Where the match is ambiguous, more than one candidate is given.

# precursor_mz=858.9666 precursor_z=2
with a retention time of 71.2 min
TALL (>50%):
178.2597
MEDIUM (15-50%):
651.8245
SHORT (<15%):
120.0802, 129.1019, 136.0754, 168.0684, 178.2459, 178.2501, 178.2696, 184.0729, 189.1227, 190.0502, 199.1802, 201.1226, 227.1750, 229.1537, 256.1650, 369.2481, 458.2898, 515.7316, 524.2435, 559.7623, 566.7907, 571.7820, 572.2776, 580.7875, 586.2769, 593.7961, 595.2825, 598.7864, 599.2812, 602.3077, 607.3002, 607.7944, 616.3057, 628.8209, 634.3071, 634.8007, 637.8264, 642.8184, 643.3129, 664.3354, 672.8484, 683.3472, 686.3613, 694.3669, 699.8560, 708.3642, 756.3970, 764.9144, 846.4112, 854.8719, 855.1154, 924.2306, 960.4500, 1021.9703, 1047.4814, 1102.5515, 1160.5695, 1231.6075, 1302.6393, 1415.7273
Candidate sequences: {"TPQKNNYNSIAAILIG": "99%"}
Monoisotopic mass: 1715.9206 Da
Bond coverage: 9 of 15
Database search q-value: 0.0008
Protein: Protein EVI2B (EVI2B, P34910)
Residues: 194-209
Taxon: Homo sapiens
Stretches of unproven order: T1-N6, I15-G16
Peak annotations: 136.0754 Y immonium | 189.1227 y2+ | 256.1650 internal IAA | 369.2481 internal IAAI | 515.7316 b9-NH3++ | 524.2435 b9++ | 571.7820 b10-H2O++ | 572.2776 b10-NH3++ | 580.7875 b10++ | 607.3002 b11-H2O++ | 607.7944 b11-NH3++ | 616.3057 b11++ | 642.8184 b12-H2O++ | 643.3129 b12-NH3++ | 651.8245 b12++ | 683.3472 b6+ | 699.8560 b13-NH3++ | 708.3642 b13++ | 756.3970 b14-NH3++ | 764.9144 b14++ | 846.4112 b7+ | 960.4500 b8+ | 1047.4814 b9+ | 1160.5695 b10+ | 1231.6075 b11+ | 1302.6393 b12+ | 1415.7273 b13+

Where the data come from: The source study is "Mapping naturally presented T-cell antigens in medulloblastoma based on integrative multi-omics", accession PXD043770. The analysed material came from Homo sapiens. Recorded for this sample: material: brain tumor tissue; clinical group: medulloblastoma; extract: HLA class II immunoprecipitation (Tü39 and L243). Digestion enzyme: none used. Fragment spectra were generated by HCD and measured on Orbitrap Fusion Lumos.